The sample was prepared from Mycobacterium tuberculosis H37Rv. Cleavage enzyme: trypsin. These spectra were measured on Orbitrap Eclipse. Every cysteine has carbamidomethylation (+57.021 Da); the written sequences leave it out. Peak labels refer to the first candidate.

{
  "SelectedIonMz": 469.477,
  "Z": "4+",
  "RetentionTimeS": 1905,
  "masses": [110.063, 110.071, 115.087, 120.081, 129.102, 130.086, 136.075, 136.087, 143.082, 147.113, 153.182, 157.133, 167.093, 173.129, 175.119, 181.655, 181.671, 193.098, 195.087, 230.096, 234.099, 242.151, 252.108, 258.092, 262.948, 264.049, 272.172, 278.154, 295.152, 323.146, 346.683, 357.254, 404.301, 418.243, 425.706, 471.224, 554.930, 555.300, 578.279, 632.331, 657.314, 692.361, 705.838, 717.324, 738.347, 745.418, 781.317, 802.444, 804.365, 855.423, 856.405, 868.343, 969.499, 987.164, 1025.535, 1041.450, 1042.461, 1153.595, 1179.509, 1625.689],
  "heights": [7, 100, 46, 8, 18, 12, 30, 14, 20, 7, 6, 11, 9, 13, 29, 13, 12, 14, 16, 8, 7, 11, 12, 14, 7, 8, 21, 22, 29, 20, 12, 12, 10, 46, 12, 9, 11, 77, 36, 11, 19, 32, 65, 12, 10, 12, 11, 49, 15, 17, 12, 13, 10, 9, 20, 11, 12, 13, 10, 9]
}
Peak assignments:
175.119 y1 +R
418.243 y4 +SVG
555.300 y5 +H
278.154 y5^2
692.361 y6 +H
346.683 y6^2
855.423 y7 +Y
1025.535 y9 +GL
1153.595 y10 +Q
657.314 y11^2 +C
705.838 y12^2 +P
578.279 y16^3
143.082 b2 +AA
115.087 a2
167.093 internal GH-28
195.087 internal GH
230.096 internal PC-28
252.108 internal GGH
258.092 internal PC
323.146 internal AGGH
110.071 imm H
136.075 imm Y
Candidate peptides:
#1 AAAGGHPCQGLYHHSVGR	99%
Modified residues: only the fixed ones
Formula: C79H119N29O23S
Monoisotopic mass: 1873.8754 Da
Cleavages seen: 10 of 17
Precursor neutral mass: 1873.879 Da